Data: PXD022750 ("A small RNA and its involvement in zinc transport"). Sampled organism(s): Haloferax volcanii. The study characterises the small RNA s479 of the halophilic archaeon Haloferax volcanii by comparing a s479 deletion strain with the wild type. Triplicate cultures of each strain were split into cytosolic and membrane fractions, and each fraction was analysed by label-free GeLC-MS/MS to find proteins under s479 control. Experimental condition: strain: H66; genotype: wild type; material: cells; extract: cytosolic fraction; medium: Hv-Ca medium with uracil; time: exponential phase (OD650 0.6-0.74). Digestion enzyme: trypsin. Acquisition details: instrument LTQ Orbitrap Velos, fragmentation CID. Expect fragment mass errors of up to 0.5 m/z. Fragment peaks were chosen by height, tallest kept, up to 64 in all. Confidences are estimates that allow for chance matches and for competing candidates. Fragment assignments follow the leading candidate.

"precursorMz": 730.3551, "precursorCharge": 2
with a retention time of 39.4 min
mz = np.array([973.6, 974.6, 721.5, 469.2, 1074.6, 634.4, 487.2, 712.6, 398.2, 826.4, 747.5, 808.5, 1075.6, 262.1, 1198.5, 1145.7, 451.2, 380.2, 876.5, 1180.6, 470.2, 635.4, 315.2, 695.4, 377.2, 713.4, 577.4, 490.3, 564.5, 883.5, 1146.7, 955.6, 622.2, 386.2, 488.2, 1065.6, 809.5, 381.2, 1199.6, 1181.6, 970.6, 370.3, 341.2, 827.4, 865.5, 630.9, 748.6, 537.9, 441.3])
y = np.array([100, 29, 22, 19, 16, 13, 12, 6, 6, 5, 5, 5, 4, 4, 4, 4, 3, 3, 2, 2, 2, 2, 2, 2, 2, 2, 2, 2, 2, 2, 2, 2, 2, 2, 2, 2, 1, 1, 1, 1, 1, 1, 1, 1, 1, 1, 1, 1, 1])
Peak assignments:
ion	m/z
y2	262.1
b4	315.2
y3	377.2
b6-H2O	469.2
b6	487.2
b6 13C	488.2
y4	490.3
y6	634.4
y6 13C	635.4
b8-H2O	695.4
parent-H2O²⁺	721.5
y7	747.5
y7 13C	748.6
b9-H2O	808.5
b9-H2O 13C	809.5
b9	826.4
b9 13C	827.4
y8	876.5
b10	883.5
y9	973.6
y9 13C	974.6
y10	1074.6
y10 13C	1075.6
y11	1145.7
y11 13C	1146.7
b13-H2O	1180.6
b13-H2O 13C	1181.6
b13	1198.5
b13 13C	1199.6
ID: AGADATPELGSIDSR, probability 99%
Calculated monoisotopic mass: 1458.6951 Da
Error: +0.4 ppm
Intensity explained: 87%
Protein match: Metal ABC transporter permease (JK351_13250, A0A8T5CPW4)
Protein's organism: Haloferax volcanii
Measured neutral mass: 1458.696 Da
Order not shown by the fragments: A1-D4, S14-R15